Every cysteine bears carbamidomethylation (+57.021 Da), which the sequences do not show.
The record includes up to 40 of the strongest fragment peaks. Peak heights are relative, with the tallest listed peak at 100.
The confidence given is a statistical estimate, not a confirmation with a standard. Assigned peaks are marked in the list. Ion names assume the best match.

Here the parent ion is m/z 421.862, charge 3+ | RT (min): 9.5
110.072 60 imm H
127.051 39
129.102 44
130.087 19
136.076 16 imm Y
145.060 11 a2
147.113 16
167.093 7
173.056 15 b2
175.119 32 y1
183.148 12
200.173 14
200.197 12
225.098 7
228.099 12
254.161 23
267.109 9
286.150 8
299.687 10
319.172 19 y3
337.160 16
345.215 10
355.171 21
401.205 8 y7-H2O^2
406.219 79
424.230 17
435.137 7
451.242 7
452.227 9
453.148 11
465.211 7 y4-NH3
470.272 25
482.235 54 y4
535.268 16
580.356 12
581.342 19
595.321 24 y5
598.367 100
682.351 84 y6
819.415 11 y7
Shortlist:
#1 GDGTGGHSIYGSR (0.99)
Chemical formula: C51H78N18O20
Calculated mass: 1262.5640 Da
Matched intensity: 37%
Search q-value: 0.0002
Source protein: Peptidyl-prolyl cis-trans isomerase (Ppib, A0A7M6UEA8)
Position in protein: 96-108
Protein's organism: Apis mellifera

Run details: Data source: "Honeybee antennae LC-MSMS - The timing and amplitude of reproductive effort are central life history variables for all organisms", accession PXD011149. Sample: Apis mellifera. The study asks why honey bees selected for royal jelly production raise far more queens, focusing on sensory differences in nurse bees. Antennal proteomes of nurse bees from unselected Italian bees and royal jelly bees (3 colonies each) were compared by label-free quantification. Nurse bee antennae homogenized in liquid nitrogen, urea/thiourea/CHAPS lysis, trypsin digestion, high pH reversed-phase fractionation into 7 fractions; nano-LC-MS/MS on Q Exactive HF with EASY-nLC 1200; label-free quantification in PEAKS. Digestion protease: trypsin.